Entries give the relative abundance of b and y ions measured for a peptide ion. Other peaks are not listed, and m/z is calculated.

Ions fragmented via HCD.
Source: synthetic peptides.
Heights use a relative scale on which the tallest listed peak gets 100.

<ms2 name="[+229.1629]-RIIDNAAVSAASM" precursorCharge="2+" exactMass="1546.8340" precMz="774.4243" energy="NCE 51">
<mz>150.058 237.090 386.271 456.777 492.295 499.355 541.830 612.439 727.466 841.509 912.546 983.584</mz>
<int>82 39 55 100 61 8 5 18 92 53 29 21</int>
<ann>"y1" "y2" "b1" "b6++" "b7++" "b2" "b8++" "b3" "b4" "b5" "b6" "b7"</ann>
</ms2>

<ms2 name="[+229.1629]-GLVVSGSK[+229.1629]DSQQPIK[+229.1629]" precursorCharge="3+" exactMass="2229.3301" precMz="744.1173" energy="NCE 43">
<mz>287.192 293.710 376.276 400.276 489.360 499.344 586.413 593.882 598.413 651.395 685.445 694.911 714.471 742.466 744.943 758.940 773.454 816.970 822.970 829.498 842.530 866.504 871.496 928.038 929.562 1044.589 1301.783 1388.815</mz>
<int>70 2 98 100 12 83 92 5 34 29 13 7 6 7 13 12 3 3 13 5 3 3 2 2 10 3 3 1</int>
<ann>"b1" "y3++" "y1" "b2" "y2" "b3" "y3" "b8++" "b4" "b9++" "b5" "b10++" "y4" "b6" "y9++" "b11++" "y10++" "y11++" "b12++" "b7" "y5" "y12++" "b13++" "b14++" "y6" "y7" "b9" "b10"</ann>
</ms2>

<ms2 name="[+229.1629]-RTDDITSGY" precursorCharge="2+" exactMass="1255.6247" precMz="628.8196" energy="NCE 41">
<mz>182.081 239.103 359.190 386.271 415.732 466.256 509.772 538.283 602.346 717.373 830.457 931.505 1018.537 1075.558</mz>
<int>29 16 100 3 5 3 3 2 10 41 5 2 2 2</int>
<ann>"y1" "y2" "b4++" "b1" "b5++" "b6++" "b7++" "b8++" "b3" "b4" "b5" "b6" "b7" "b8"</ann>
</ms2>

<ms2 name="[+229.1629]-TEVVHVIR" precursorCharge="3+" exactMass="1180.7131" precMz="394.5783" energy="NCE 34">
<mz>175.119 262.669 288.203 312.203 331.218 361.737 387.271 398.232 447.766 460.260 524.330 559.329 623.399 658.397 722.467 851.510</mz>
<int>29 76 28 7 8 2 82 12 2 100 75 92 12 41 2 1</int>
<ann>"y1" "y4++" "y2" "y5++" "b1" "y6++" "y3" "b5++" "b6++" "b2" "y4" "b3" "y5" "b4" "y6" "y7"</ann>
</ms2>

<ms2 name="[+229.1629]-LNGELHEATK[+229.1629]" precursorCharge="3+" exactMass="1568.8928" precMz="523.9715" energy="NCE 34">
<mz>343.254 376.276 407.735 447.256 457.297 464.277 477.323 511.777 514.319 547.296 548.361 597.819 614.330 643.361 677.403 756.445 814.462 893.504</mz>
<int>5 28 51 72 3 15 52 66 8 18 100 3 2 77 79 87 7 2</int>
<ann>"b1" "y1" "y5++" "b6++" "b2" "y6++" "y2" "b7++" "b3" "b8++" "y3" "b9++" "y9++" "b4" "y4" "b5" "y5" "b6"</ann>
</ms2>

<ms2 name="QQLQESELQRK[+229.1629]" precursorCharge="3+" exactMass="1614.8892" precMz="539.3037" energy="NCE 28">
<mz>257.124 266.692 330.721 370.208 376.276 387.263 451.785 495.301 559.822 620.818 623.851 680.393 744.423</mz>
<int>10 2 3 6 2 12 9 69 100 3 99 97 6</int>
<ann>"b2" "y2++" "y3++" "b3" "y1" "y4++" "y5++" "y6++" "y7++" "b10++" "y8++" "y9++" "y10++"</ann>
</ms2>

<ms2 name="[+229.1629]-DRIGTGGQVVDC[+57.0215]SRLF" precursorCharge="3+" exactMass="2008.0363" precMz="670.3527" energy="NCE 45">
<mz>166.086 251.153 279.170 336.206 345.197 386.729 415.240 435.271 443.751 501.298 507.780 522.303 557.314 606.849 664.362 682.334 787.893 797.361 886.494 896.429 995.498 1014.553 1113.621 1395.669</mz>
<int>20 28 13 3 67 3 8 6 22 9 100 14 33 7 31 54 3 27 14 19 8 13 3 3</int>
<ann>"y1" "b2++" "y2" "b4++" "b1" "b5++" "b6++" "y3" "b7++" "b2" "b8++" "y4" "b9++" "b10++" "b11++" "y5" "b13++" "y6" "b7" "y7" "y8" "b8" "b9" "y13"</ann>
</ms2>